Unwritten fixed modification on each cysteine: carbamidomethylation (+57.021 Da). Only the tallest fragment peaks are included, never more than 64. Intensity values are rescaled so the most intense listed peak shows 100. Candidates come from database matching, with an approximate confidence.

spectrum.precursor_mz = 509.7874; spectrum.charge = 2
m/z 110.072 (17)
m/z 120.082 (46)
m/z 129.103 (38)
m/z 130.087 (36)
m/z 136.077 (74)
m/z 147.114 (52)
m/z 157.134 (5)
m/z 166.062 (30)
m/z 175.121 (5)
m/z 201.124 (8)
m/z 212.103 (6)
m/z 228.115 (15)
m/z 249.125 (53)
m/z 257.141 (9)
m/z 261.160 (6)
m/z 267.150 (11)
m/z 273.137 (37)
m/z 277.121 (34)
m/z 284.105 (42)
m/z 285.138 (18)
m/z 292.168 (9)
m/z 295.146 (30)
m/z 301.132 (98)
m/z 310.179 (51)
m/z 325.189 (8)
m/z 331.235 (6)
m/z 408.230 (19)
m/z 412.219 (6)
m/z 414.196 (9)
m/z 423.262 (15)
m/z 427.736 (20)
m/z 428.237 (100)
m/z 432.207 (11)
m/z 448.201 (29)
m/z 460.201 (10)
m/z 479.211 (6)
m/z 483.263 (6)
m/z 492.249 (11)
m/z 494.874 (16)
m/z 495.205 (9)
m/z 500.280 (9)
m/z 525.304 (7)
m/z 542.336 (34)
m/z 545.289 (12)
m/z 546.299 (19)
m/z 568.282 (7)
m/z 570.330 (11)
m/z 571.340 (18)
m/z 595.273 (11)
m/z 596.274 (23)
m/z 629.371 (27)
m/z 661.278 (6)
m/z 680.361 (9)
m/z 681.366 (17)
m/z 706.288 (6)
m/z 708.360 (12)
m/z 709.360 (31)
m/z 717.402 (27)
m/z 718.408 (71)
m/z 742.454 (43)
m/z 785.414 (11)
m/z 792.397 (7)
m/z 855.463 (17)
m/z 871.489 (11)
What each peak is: 147.114 = y1 | 331.235 = y3 | 542.336 = y5 | 629.371 = y6 | 742.454 = y7 | 871.489 = y8 | 277.121 = b2 | 129.103 = y1-H2O | 130.087 = y1-NH3 | 201.124 = y2-NH3 | 525.304 = y5-NH3 | 427.736 = y8-NH3^2 | 249.125 = a2 | 325.189 = internal PNL | 120.082 = immonium F
Proposed peptides:
1) FEISPNLAK 99%
Mods: none
Error: +10.5 ppm
Backbone bonds with an ion: 6 of 8
Precursor neutral mass: 1017.560 Da
Residues whose order the peaks leave open: P5-N6, L7-A8

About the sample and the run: For digestion, trypsin was used. Instrument and fragmentation method: Orbitrap Fusion Lumos, HCD.